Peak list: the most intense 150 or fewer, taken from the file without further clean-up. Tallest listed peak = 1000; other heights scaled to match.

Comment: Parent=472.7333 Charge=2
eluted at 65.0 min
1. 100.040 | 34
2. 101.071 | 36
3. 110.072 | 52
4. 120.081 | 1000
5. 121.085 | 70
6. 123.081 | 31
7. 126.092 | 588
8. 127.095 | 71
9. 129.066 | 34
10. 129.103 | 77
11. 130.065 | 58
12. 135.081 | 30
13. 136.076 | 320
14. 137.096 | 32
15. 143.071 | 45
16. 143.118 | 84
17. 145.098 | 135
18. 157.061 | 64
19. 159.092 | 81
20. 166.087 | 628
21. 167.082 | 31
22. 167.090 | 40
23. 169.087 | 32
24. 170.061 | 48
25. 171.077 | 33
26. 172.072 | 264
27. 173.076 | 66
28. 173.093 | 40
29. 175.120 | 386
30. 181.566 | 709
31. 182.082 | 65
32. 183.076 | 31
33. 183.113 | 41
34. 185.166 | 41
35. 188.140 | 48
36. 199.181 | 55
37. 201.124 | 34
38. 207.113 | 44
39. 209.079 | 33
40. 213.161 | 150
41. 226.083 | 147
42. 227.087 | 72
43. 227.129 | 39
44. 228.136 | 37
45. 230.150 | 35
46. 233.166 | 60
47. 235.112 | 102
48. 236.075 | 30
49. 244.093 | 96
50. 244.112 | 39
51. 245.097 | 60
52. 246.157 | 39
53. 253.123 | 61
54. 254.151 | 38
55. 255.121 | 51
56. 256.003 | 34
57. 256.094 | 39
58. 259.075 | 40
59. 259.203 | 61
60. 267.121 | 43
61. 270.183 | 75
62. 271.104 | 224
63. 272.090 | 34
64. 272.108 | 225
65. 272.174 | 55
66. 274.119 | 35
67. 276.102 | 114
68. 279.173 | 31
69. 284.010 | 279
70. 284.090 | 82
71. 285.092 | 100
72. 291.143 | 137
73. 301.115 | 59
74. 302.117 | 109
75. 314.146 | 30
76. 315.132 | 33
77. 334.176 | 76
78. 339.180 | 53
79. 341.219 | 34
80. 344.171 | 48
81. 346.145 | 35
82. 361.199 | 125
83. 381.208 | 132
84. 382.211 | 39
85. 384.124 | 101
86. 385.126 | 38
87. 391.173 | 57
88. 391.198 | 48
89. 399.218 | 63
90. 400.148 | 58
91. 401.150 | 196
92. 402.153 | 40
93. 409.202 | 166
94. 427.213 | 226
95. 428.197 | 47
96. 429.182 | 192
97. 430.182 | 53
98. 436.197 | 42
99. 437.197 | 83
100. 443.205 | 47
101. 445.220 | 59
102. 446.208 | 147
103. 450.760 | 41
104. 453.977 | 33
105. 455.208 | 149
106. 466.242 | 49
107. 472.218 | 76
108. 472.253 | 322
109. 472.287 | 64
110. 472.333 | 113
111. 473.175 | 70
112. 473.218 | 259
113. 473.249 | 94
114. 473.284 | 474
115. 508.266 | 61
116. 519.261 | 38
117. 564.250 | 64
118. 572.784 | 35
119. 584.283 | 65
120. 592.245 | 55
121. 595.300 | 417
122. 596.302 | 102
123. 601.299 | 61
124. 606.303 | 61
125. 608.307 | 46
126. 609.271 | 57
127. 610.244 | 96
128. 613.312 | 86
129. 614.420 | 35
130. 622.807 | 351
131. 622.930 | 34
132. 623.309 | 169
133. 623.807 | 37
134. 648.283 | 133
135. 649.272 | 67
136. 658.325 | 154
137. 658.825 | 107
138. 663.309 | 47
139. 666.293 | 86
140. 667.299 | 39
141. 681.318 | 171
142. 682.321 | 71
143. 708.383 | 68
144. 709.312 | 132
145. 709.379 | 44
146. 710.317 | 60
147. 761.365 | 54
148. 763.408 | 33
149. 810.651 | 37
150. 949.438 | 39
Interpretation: QM[Oxidation]K[Acetyl]YGLF
Confidence: 99%
PTMs: oxidation on M2 and acetylation on K3; Chemical formula: C44H65N9O12S; Error: +5.0 ppm; Bonds covered: 5 of 6; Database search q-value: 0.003; Protein: Multifunctional protein URA2 (URA2, P07259); Species: Saccharomyces cerevisiae; Termini: one end was not made by the enzyme; Residues whose order the peaks leave open: Q1-M2
Annotation: 166.087 [y1], 279.173 [y2], 276.102 [b2], 446.208 [b3], 609.271 [b4], 666.293 [b5], 259.075 [b2-NH3], 382.211 [b3-CH4SO], 428.197 [b3-H2O], 429.182 [b3-NH3], 592.245 [b4-NH3], 648.283 [b5-H2O], 649.272 [b5-NH3], 761.365 [b6-H2O], 101.071 [a1], 334.176 [YGL internal], 391.198 [K[Acetyl]YG internal], 120.081 [imm. F], 126.092 [imm. K(ac)-NH3], 136.076 [imm. Y], 143.118 [imm. K(ac)], 121.085 [imm. F 13C], 127.095 [imm. K(ac)-NH3 13C], 167.090 [y1 13C], 430.182 [b3-NH3 13C], 667.299 [b5 13C]

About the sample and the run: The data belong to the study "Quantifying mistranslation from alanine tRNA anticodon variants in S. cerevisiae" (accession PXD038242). Sample from Saccharomyces cerevisiae. The study measures how much alanine is wrongly incorporated into yeast proteins when cells express one of 57 alanine tRNAs with altered anticodons. Each strain carries a single-copy plasmid with one tRNA variant under doxycycline induction, and the proteome is analysed by LC-MS/MS to detect substitutions of the codon-specified amino acid by alanine. Experimental condition: material: cells; medium: medium lacking leucine and uracil. The protein sample was treated with trypsin for digestion. Acquired on Orbitrap Eclipse with HCD.